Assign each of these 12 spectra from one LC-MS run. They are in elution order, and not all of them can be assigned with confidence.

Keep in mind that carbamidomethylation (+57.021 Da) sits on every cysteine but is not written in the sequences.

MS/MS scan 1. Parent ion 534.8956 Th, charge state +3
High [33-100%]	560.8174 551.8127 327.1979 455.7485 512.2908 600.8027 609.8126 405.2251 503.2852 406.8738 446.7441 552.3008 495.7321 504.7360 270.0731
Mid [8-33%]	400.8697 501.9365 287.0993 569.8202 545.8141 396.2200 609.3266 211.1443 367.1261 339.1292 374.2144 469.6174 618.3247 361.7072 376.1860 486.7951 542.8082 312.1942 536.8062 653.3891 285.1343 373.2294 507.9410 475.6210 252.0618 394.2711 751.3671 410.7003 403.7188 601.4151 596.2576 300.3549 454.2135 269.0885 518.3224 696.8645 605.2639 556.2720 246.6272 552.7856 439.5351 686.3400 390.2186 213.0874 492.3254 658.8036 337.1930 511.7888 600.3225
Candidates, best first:
- GNDPLTSS[+79.9663]PGR[+6.0201]SS[+79.9663]R[+6.0201], possible
- GNDPLTSS[+79.9663]PGR[+6.0201]S[+79.9663]SR[+6.0201], unlikely
- GNDPLTS[+79.9663]SPGR[+6.0201]SS[+79.9663]R[+6.0201], unlikely
These differ only in where the modification sits.
Fragment assignments for the first candidate: y(6) = 751.3671, y(6) 2+ = 376.1860, y(11) 2+ = 658.8036, y(11) 3+ = 439.5351, b(3) = 287.0993, y(3)-H3PO4 = 337.1930, y(6)-H3PO4 = 653.3891, y(6)-H3PO4 2+ = 327.1979, y(7)-H3PO4 2+ = 410.7003, y(8)-H3PO4 2+ = 454.2135, y(9)-H3PO4 2+ = 504.7360, y(11)-H3PO4 2+ = 609.8126, b(3)-H2O = 269.0885, b(3)-NH3 = 270.0731, b(4)-NH3 = 367.1261, int. PLT = 312.1942

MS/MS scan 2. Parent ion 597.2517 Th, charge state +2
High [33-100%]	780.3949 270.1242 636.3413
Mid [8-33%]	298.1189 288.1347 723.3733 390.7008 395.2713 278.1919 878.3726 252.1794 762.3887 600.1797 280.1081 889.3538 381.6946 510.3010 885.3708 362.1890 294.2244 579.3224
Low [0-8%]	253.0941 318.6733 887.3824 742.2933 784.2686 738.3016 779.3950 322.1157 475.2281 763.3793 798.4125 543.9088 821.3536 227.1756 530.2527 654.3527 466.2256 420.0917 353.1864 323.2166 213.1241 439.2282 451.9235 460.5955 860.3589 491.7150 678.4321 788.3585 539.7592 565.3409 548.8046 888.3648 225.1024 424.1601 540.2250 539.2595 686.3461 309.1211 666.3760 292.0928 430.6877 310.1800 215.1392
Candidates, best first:
- EWGSGS[+79.9663]DTLR[+6.0201], likely
- EWGS[+79.9663]GSDTLR[+6.0201], unlikely
These differ only in where the modification sits.
Source protein: Sarcoplasmic/endoplasmic reticulum calcium ATPase 2 (ATP2A2, P16615)
Organism: Homo sapiens
Fragment assignments for the first candidate: y(2) = 294.2244, y(3) = 395.2713, y(4) = 510.3010, y(7) = 821.3536, y(8) = 878.3726, y(5)-H3PO4 = 579.3224, y(6)-H3PO4 = 636.3413, y(6)-H3PO4 2+ = 318.6733, y(7)-H3PO4 = 723.3733, y(7)-H3PO4 2+ = 362.1890, y(8)-H3PO4 = 780.3949, y(8)-H2O = 860.3589, y(8)-H3PO4 2+ = 390.7008, y(8)-H2O 2+ = 430.6877, b(2)-H2O = 298.1189, a(2) = 288.1347, int. TL = 215.1392

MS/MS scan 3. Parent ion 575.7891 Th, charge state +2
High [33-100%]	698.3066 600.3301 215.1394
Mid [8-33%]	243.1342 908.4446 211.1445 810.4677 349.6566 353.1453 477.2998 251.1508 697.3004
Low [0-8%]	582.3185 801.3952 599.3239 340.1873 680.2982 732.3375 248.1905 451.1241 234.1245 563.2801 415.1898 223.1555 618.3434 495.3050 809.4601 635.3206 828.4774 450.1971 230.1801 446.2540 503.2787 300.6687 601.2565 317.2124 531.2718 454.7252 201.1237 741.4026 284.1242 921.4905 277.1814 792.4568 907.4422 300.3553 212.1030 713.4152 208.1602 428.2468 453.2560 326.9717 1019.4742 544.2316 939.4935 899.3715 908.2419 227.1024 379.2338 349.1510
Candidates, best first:
- IEPIPGES[+79.9663]PK[+4.0251], confident
Backbone bonds with an ion: 7 of 9
Source protein: Eukaryotic translation initiation factor 5B (EIF5B, O60841)
Organism: Homo sapiens
Order not fixed by the main ion series: I1-E2, P9-K10
Fragment assignments: y(2) = 248.1905, y(3) = 415.1898, y(4) = 544.2316, y(5) = 601.2565, y(6) = 698.3066, y(6) 2+ = 349.6566, y(8) = 908.4446, y(8) 2+ = 454.7252, b(2) = 243.1342, b(3) = 340.1873, y(2)-H2O = 230.1801, y(3)-H3PO4 = 317.2124, y(4)-H3PO4 = 446.2540, y(5)-H3PO4 = 503.2787, y(6)-H3PO4 = 600.3301, y(6)-H2O = 680.2982, y(6)-H3PO4 2+ = 300.6687, y(7)-H3PO4 = 713.4152, y(8)-H3PO4 = 810.4677, y(9)-H2O = 1019.4742, a(2) = 215.1394, int. PI = 211.1445, int. EP = 227.1024, int. PGE = 284.1242, int. PGES[+79.9663] = 451.1241

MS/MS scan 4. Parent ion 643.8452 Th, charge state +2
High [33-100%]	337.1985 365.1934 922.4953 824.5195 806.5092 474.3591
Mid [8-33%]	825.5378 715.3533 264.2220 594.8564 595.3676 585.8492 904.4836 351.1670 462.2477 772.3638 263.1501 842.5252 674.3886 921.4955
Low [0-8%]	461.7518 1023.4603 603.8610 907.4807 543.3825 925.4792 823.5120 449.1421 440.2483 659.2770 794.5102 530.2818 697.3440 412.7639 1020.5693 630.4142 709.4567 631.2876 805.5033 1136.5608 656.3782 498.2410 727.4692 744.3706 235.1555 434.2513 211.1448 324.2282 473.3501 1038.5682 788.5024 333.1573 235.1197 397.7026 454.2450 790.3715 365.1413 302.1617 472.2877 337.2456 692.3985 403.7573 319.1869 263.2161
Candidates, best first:
- GLGHPPSS[+79.9663]PLLK[+4.0251], probable
- GLGHPPS[+79.9663]SPLLK[+4.0251], unlikely
These differ only in where the modification sits.
Backbone bonds with an ion: 6 of 11
Source protein: Protein Wiz (WIZ, O95785)
Organism: Homo sapiens
Order not fixed by the main ion series: G1-G3, P6-S8, P9-L10
Fragment assignments for the first candidate: y(2) = 264.2220, y(4) = 474.3591, y(8) = 922.4953, y(8) 2+ = 461.7518, y(9) 2+ = 530.2818, b(4) = 365.1934, b(5) = 462.2477, b(10) = 1023.4603, b(11) = 1136.5608, y(5)-H3PO4 = 543.3825, y(6)-H3PO4 = 630.4142, y(7)-H3PO4 = 727.4692, y(8)-H3PO4 = 824.5195, y(8)-H2O = 904.4836, y(8)-H3PO4 2+ = 412.7639, b(8)-H3PO4 = 715.3533, b(11)-H3PO4 = 1038.5682, a(4) = 337.1985, a(5) = 434.2513, precursor-H3PO4 2+ = 594.8564, int. PL = 211.1448, int. HP = 235.1197, int. PLL = 324.2282, int. PPSS[+79.9663] = 449.1421, int. PPSS[+79.9663]PL = 659.2770

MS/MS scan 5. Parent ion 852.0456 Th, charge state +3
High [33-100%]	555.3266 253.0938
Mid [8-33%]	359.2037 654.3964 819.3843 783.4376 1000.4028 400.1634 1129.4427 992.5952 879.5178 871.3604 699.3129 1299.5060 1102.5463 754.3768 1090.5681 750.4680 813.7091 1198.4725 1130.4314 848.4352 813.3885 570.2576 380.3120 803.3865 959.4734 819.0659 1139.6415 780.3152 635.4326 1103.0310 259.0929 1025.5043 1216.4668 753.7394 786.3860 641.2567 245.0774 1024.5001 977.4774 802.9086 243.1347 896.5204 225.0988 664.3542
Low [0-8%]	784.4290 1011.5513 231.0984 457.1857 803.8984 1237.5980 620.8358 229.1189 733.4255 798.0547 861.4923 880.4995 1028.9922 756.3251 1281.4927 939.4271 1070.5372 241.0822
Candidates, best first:
- DHFGLEGDEESTM[+15.9949]LEDSVS[+79.9663]PK[+4.0251]K[+4.0251], probable
- DHFGLEGDEESTM[+15.9949]LEDS[+79.9663]VSPK[+4.0251]K[+4.0251], unlikely
These differ only in where the modification sits.
Backbone bonds with an ion: 14 of 21
Source protein: Talin-1 (TLN1, Q9Y490)
Organism: Homo sapiens
Order not fixed by the main ion series: D1-H2, L5-E6, D16-S19, P20-K22
Fragment assignments for the first candidate: y(3) = 380.3120, y(7) = 848.4352, y(8) = 977.4774, y(9) = 1090.5681, y(10) = 1237.5980, b(2) = 253.0938, b(3) = 400.1634, b(4) = 457.1857, b(6) = 699.3129, b(7) = 756.3251, b(8) = 871.3604, b(9) = 1000.4028, b(10) = 1129.4427, b(11) = 1216.4668, y(6)-H3PO4 = 635.4326, y(7)-H3PO4 = 750.4680, y(8)-H3PO4 = 879.5178, y(8)-H2O = 959.4734, y(9)-H3PO4 = 992.5952, y(10)-H3PO4 = 1139.6415, y(11)-H3PO4 2+ = 620.8358, y(12)-H3PO4 2+ = 664.3542, y(19)-H3PO4 2+ = 1028.9922, y(20)-H3PO4 2+ = 1102.5463, b(11)-H2O = 1198.4725, b(12)-H2O = 1299.5060, b(14)-H2O 2+ = 780.3152, a(2) = 225.0988, precursor-H3PO4 3+ = 819.3843, int. EE-CO = 231.0984, int. EE-H2O = 241.0822, int. LE = 243.1347, int. DE = 245.0774, int. EE = 259.0929

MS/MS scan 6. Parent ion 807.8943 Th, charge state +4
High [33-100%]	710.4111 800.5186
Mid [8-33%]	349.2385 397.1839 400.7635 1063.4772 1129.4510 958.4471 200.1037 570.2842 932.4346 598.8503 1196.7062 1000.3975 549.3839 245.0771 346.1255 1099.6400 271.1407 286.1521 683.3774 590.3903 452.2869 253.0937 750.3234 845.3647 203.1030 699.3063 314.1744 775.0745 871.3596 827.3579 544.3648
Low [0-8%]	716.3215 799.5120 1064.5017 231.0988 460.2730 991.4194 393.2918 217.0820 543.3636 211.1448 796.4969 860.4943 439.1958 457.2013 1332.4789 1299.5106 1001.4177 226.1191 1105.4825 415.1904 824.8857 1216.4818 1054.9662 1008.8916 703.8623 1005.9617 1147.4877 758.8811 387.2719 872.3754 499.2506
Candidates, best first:
- GAAAADLLSSS[+79.9663]PESQHGGTQSPGGGQPLLQPTK[+4.0251], possible
- GAAAADLLSSSPESQHGGTQS[+79.9663]PGGGQPLLQPTK[+4.0251], unlikely
- GAAAADLLSS[+79.9663]SPESQHGGTQSPGGGQPLLQPTK[+4.0251], unlikely
- GAAAADLLSSSPES[+79.9663]QHGGTQSPGGGQPLLQPTK[+4.0251], unlikely
These differ only in where the modification sits.
Fragment assignments for the first candidate: y(3) = 349.2385, y(5) = 590.3903, y(7) = 800.5186, y(7) 2+ = 400.7635, y(11) = 1099.6400, y(12) = 1196.7062, y(12) 2+ = 598.8503, b(3) = 200.1037, b(4) = 271.1407, b(6) = 457.2013, b(7) = 570.2842, b(8) = 683.3774, y(4)-NH3 = 460.2730, b(6)-H2O = 439.1958, int. PGGGQ = 397.1839, int. QPLL = 452.2869

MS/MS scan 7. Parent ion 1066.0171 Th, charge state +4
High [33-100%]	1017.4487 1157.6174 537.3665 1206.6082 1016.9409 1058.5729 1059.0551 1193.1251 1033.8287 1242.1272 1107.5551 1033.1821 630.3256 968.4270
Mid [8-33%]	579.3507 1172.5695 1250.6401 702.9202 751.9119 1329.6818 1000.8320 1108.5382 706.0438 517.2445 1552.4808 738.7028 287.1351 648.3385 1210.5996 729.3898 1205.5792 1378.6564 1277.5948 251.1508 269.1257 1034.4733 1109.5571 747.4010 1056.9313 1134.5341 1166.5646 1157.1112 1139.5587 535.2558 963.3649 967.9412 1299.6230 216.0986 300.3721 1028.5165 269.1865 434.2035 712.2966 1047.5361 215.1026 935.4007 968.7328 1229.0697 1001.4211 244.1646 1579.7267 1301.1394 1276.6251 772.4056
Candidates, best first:
- ASQFTIVLEDEGSQGTDAPTPGNAENEPPEK[+4.0251]ETLS[+79.9663]PPR[+6.0201]R[+6.0201], likely
- ASQFTIVLEDEGSQGTDAPTPGNAENEPPEK[+4.0251]ET[+79.9663]LSPPR[+6.0201]R[+6.0201], unlikely
These differ only in where the modification sits.
Source protein: TCF3 fusion partner (TFPT, P0C1Z6)
Organism: Homo sapiens
Fragment assignments for the first candidate: y(4) = 537.3665, y(4) 2+ = 269.1865, y(8) = 1047.5361, y(12) 2+ = 751.9119, y(19) 2+ = 1107.5551, y(19) 3+ = 738.7028, y(21) 2+ = 1206.6082, y(22) 2+ = 1242.1272, y(23) 2+ = 1299.6230, y(25) 2+ = 1378.6564, y(31) 3+ = 1134.5341, y(35) 3+ = 1276.6251, b(3) = 287.1351, b(4) = 434.2035, b(5) = 535.2558, b(6) = 648.3385, b(7) = 747.4010, y(12)-H3PO4 2+ = 702.9202, y(19)-H3PO4 2+ = 1058.5729, y(21)-H3PO4 2+ = 1157.6174, y(22)-H3PO4 2+ = 1193.1251, y(23)-H3PO4 2+ = 1250.6401, y(25)-H3PO4 2+ = 1329.6818, b(3)-H2O = 269.1257, b(5)-H2O = 517.2445, b(6)-H2O = 630.3256, b(7)-H2O = 729.3898, int. SQ = 216.0986

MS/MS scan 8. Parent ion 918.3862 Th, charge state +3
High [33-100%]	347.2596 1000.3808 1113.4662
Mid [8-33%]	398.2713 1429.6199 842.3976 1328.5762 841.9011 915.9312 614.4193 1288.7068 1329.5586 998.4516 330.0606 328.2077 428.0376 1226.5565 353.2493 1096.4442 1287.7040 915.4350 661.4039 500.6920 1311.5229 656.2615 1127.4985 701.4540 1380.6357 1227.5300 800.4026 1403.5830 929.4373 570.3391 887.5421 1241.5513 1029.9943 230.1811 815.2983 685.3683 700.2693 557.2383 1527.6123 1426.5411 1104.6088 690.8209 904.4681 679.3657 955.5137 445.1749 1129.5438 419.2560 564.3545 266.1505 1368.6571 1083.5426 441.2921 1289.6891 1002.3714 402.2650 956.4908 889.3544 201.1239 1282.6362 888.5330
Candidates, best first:
- SCHSVEDGQLLTSNES[+79.9663]EDDEIFR[+6.0201], confident
Backbone bonds with an ion: 13 of 22
Source protein: Fanconi anemia group M protein (FANCM, Q8IYD8)
Organism: Homo sapiens
Order not fixed by the main ion series: S1-E6, G8-Q9, S13-E15, F22-R23
Fragment assignments: y(2) = 328.2077, y(3) = 441.2921, y(4) = 570.3391, y(5) = 685.3683, y(6) = 800.4026, y(7) = 929.4373, y(8) = 1096.4442, y(11) = 1426.5411, y(12) = 1527.6123, b(6) = 700.2693, b(7) = 815.2983, b(9) = 1000.3808, b(9) 2+ = 500.6920, b(10) = 1113.4662, b(10) 2+ = 557.2383, b(11) = 1226.5565, y(8)-H3PO4 = 998.4516, y(9)-H3PO4 = 1127.4985, y(10)-H3PO4 = 1241.5513, y(11)-H3PO4 = 1328.5762, y(12)-H3PO4 = 1429.6199

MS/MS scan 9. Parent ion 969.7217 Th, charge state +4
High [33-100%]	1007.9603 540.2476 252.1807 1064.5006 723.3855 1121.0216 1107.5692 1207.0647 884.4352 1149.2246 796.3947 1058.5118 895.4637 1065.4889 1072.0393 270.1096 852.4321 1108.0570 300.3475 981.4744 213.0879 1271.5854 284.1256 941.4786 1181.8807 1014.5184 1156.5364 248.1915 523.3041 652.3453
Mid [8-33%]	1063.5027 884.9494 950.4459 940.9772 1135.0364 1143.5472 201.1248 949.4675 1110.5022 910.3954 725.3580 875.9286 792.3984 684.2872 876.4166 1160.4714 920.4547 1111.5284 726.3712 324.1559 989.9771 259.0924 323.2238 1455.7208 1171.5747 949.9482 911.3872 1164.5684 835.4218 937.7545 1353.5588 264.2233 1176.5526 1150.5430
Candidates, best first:
- TVK[+4.0251]PVENK[+4.0251]DDDDSIADFLNSDEEEDR[+6.0201]VS[+79.9663]LQNLK[+4.0251], possible
- TVK[+4.0251]PVENK[+4.0251]DDDDSIADFLNS[+79.9663]DEEEDR[+6.0201]VSLQNLK[+4.0251], possible
These differ only in where the modification sits.
Source protein: Zinc finger HIT domain-containing protein 3 (ZNHIT3, Q15649)
Organism: Homo sapiens
Fragment assignments for the first candidate: y(2) = 264.2233, y(14) 2+ = 876.4166, y(16) 2+ = 989.9771, y(17) 2+ = 1063.5027, y(18) 2+ = 1121.0216, y(19) 2+ = 1156.5364, y(30) 3+ = 1181.8807, b(2) = 201.1248, b(13) 2+ = 726.3712, b(16) 2+ = 875.9286, b(17) 2+ = 949.4675, y(15)-H3PO4 2+ = 884.4352, y(16)-H3PO4 2+ = 940.9772, y(16)-NH3 2+ = 981.4744, y(17)-H3PO4 2+ = 1014.5184, y(18)-H3PO4 2+ = 1072.0393, y(19)-H3PO4 2+ = 1107.5692, y(16)-H3PO4 2+ 13C = 941.4786

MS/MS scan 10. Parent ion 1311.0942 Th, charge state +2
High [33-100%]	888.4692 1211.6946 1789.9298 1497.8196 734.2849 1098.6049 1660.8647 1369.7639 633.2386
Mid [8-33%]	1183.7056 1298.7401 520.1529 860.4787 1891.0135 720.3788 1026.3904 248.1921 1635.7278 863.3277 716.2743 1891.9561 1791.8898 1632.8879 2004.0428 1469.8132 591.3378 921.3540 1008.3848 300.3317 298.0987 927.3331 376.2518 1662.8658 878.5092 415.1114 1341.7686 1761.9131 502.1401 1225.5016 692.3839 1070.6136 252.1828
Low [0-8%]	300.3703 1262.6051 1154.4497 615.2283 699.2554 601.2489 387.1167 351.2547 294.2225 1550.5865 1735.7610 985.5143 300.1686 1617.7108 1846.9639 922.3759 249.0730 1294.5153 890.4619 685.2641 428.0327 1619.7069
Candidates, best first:
- IWER[+6.0201]EPAPLLSAQYETLS[+79.9663]DSDD, likely
- IWER[+6.0201]EPAPLLSAQYETLSDS[+79.9663]DD, unlikely
These differ only in where the modification sits.
Source protein: Nuclear receptor corepressor 1 (NCOR1, O75376)
Organism: Homo sapiens
Fragment assignments for the first candidate: y(2) = 249.0730, b(2) = 300.1686, b(4) = 591.3378, b(5) = 720.3788, b(7) = 888.4692, b(8) = 985.5143, b(9) = 1098.6049, b(10) = 1211.6946, b(11) = 1298.7401, b(12) = 1369.7639, b(13) = 1497.8196, b(14) = 1660.8647, b(15) = 1789.9298, b(17) = 2004.0428, y(5)-H3PO4 = 520.1529, y(6)-H3PO4 = 633.2386, y(7)-H3PO4 = 734.2849, y(8)-H3PO4 = 863.3277, y(9)-H3PO4 = 1026.3904, y(10)-H3PO4 = 1154.4497, y(11)-H3PO4 = 1225.5016, y(15)-H3PO4 = 1635.7278, a(5) = 692.3839, a(7) = 860.4787, a(9) = 1070.6136, a(12) = 1341.7686, a(14) = 1632.8879

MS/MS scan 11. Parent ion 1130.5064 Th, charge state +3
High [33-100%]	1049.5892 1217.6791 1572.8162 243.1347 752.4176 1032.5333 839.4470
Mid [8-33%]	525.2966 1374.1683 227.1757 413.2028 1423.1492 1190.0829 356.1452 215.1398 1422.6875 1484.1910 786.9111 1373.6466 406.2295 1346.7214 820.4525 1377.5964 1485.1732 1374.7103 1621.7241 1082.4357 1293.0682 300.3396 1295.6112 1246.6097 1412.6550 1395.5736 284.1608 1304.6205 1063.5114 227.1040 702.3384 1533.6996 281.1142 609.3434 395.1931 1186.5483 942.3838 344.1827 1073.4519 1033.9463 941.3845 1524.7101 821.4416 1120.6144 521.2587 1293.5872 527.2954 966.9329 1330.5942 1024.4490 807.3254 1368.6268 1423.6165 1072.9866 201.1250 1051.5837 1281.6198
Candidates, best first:
- LLGSSEDLS[+79.9663]S[+79.9663]DSESHLPEEPAPLSPQQAFR[+6.0201], unlikely
- LLGSSEDLS[+79.9663]SDSES[+79.9663]HLPEEPAPLSPQQAFR[+6.0201], unlikely
- LLGSSEDLS[+79.9663]SDS[+79.9663]ESHLPEEPAPLSPQQAFR[+6.0201], unlikely
- LLGSSEDLSS[+79.9663]DSES[+79.9663]HLPEEPAPLSPQQAFR[+6.0201], unlikely
These differ only in where the modification sits.
Fragment assignments for the first candidate: y(6) = 752.4176, y(7) = 839.4470, y(9) = 1049.5892, y(9) 2+ = 525.2966, y(10) = 1120.6144, y(11) = 1217.6791, y(11) 2+ = 609.3434, y(12) = 1346.7214, y(14) = 1572.8162, y(14) 2+ = 786.9111, b(2) = 227.1757, b(7) = 702.3384, y(7)-H2O = 821.4416, y(23)-H3PO4 2+ = 1295.6112, int. LS = 201.1250, int. PE = 227.1040, int. PEE = 356.1452, int. EPAP = 395.1931

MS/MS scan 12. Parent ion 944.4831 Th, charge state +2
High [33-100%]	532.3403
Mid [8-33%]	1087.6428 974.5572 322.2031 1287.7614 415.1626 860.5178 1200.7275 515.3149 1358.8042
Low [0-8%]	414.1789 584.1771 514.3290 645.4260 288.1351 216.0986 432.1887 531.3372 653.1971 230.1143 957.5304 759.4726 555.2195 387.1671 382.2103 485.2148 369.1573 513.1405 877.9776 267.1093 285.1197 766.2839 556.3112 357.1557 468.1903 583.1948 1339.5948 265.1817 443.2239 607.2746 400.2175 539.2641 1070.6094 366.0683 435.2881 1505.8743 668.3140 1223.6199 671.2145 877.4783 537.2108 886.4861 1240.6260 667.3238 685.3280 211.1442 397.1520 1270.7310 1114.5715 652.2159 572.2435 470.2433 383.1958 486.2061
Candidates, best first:
- QSS[+79.9663]FASLLNTNIPIGNK[+4.0251], probable
- QS[+79.9663]SFASLLNTNIPIGNK[+4.0251], unlikely
These differ only in where the modification sits.
Backbone bonds with an ion: 14 of 16
Source protein: Ubiquitin carboxyl-terminal hydrolase 34 (USP34, Q70CQ2)
Organism: Homo sapiens
Order not fixed by the main ion series: Q1-S2, N16-K17
Fragment assignments for the first candidate: y(2) = 265.1817, y(3) = 322.2031, y(4) = 435.2881, y(5) = 532.3403, y(6) = 645.4260, y(7) = 759.4726, y(8) = 860.5178, y(9) = 974.5572, y(10) = 1087.6428, y(11) = 1200.7275, y(12) = 1287.7614, y(13) = 1358.8042, y(14) = 1505.8743, b(2) = 216.0986, y(5)-NH3 = 515.3149, y(9)-NH3 = 957.5304, y(10)-NH3 = 1070.6094, y(12)-NH3 = 1270.7310, b(3)-H3PO4 = 285.1197, b(3)-NH3 = 366.0683, b(4)-H3PO4 = 432.1887, b(4)-NH3 = 513.1405, b(5)-H2O = 583.1948, b(5)-NH3 = 584.1771, b(6)-NH3 = 671.2145, b(12)-NH3 = 1339.5948, int. IP = 211.1442, int. PIGN = 382.2103, int. LNTN = 443.2239

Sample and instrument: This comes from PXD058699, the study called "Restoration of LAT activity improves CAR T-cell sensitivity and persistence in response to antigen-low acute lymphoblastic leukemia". In terms of species, the sample is from Homo sapiens. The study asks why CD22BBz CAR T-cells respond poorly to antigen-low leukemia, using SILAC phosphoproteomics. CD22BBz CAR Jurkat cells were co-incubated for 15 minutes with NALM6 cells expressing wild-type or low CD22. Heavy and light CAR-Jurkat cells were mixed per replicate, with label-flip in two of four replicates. SDS/TCEP lysis, SP3 digestion with Lys-C/trypsin, TiO2 then Fe-NTA phosphopeptide enrichment, high-pH C18 fractionation into 12 concatenated fractions; SILAC (light/medium/heavy) analysed on Q Exactive HF-X. Conditions of this sample: strain: Jurkat (CD22BBz CAR clone) co-incubated with NALM6; material: cells; time: 15 min co-incubation; extract: phosphopeptides (TiO2 and Fe-NTA enrichment); fraction: high pH fraction 6. Protein cleavage by trypsin. The spectra come from Q Exactive HF-X, and fragmentation was by HCD.